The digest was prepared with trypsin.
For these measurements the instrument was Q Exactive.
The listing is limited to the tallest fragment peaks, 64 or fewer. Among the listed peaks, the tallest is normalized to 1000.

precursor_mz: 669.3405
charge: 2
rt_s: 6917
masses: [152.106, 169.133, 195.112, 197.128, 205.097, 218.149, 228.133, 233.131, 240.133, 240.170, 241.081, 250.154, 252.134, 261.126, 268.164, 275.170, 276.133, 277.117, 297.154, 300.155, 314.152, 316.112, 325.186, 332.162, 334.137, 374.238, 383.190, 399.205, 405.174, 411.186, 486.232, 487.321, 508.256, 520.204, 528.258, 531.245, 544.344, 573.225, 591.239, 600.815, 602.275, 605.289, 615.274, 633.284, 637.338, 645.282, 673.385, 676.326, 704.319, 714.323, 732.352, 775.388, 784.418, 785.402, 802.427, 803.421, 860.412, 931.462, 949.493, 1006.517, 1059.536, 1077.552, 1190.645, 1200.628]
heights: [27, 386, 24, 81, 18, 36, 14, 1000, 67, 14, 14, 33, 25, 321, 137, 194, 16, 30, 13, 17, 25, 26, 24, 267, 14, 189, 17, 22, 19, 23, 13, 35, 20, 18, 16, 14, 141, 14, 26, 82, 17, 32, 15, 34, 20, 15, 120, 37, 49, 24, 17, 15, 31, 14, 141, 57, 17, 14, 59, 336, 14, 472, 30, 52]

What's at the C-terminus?
That is lysine (K).

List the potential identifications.
  M[Oxidation]IAGFEEGLVGAK (confidence 99%)

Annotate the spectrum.
197.128	b2-CH4SO+
205.097	int GF
218.149	y2+
228.133	int VGA
233.131	a2+
261.126	b2+
268.164	b3-CH4SO+
275.170	y3+
276.133	int AGF
277.117	int FE
300.155	int EGL
314.152	b3-H2O+
316.112	int EEG
325.186	b4-CH4SO+
332.162	b3+
334.137	int GFE
374.238	y4+
405.174	int AGFE
487.321	y5+
544.344	y6+
637.338	p-CH4SO++
673.385	y7+
784.418	y8-H2O+
785.402	y8-NH3+
802.427	y8+
949.493	y9+
1006.517	y10+
1059.536	y11-H2O+
1077.552	y11+
1190.645	y12+

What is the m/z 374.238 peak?
Assignment for m/z 374.238: y4+, i.e. the last 4 residues (VGAK), charge 1+.

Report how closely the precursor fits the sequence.
The calculated m/z comes out at 669.3421, for an error of -2.4 ppm.

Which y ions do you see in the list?
y2, y3, y4, y5, y6, y7, y8, y9, y10, y11 and y12.

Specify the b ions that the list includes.
b2 and b3.